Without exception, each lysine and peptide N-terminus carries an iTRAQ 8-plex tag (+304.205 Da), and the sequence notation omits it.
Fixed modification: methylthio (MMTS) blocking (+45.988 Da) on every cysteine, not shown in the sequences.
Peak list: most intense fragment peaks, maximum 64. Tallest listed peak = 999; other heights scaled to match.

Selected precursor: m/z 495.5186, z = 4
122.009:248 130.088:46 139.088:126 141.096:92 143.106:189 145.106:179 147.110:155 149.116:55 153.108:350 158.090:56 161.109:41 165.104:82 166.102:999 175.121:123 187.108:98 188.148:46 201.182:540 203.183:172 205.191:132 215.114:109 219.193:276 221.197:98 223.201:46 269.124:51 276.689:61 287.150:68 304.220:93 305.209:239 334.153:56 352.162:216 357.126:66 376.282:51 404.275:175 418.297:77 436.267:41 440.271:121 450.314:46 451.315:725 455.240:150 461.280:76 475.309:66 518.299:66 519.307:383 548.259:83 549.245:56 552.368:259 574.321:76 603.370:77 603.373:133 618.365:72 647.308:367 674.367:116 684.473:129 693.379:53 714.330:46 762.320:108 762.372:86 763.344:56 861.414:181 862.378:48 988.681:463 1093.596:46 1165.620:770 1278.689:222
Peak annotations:
m/z 451.315: y1 +K
m/z 552.368: y2 +T
m/z 276.689: y2++
m/z 404.275: b1 +V
m/z 519.307: b2 +D
m/z 618.365: b3 +V
m/z 461.280: b5++ +FR
m/z 1165.620: b7 +ED
m/z 1278.689: b8 +L
m/z 376.282: a1
m/z 305.209: tag ion
Proposed sequence: VDVFREDLCTK [very strong]
Modifications: only the fixed ones | Formula: C72[13C]14H143N21[15N]2O25S2 | Calculated mass: 1978.0477 Da | Error: -1.2 ppm | Matched intensity: 29% | Cleavages seen: 8 of 10 | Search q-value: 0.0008 | Taxon: Homo sapiens

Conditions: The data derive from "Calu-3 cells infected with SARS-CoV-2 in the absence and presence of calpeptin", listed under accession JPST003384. Material from Homo sapiens was analysed. The sample: strain: Calu-3; material: cells. Digest: trypsin. Measurements were performed with TripleTOF 5600 as the instrument.